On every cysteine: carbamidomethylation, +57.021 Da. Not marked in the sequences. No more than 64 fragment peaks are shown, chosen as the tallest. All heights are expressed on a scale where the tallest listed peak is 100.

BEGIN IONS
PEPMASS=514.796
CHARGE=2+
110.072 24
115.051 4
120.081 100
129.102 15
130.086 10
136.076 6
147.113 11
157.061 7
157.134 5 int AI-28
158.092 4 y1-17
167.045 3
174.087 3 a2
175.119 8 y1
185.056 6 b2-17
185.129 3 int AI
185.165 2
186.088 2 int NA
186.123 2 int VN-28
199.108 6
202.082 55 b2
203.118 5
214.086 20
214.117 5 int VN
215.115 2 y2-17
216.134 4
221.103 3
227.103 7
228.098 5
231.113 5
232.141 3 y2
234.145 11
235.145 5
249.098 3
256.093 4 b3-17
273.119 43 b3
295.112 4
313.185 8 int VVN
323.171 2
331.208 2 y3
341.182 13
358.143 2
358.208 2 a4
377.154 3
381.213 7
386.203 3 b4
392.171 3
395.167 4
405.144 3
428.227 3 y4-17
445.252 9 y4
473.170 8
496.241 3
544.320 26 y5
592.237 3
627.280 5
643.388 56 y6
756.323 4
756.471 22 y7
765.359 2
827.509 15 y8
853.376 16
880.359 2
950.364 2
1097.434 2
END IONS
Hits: {"SNAIVVNVGR": 0.99}
Modified residues: none
Share of listed intensity explained: 46%
Backbone bonds with an ion: 8 of 9
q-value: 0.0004
Precursor neutral mass: 1027.577 Da

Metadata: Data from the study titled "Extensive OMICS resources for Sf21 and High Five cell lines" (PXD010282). Species in the dataset: Spodoptera frugiperda and Trichoplusia ni. Conditions of this sample: strain: Sf21; material: cells; extract: tryptic peptides, high pH reversed-phase prefractionated; method: MaxQuant Andromeda peak list, HCD FTMS. Protein cleavage by trypsin. Multiply charged fragments may be listed at their singly charged m/z, since the data were charge-deconvoluted.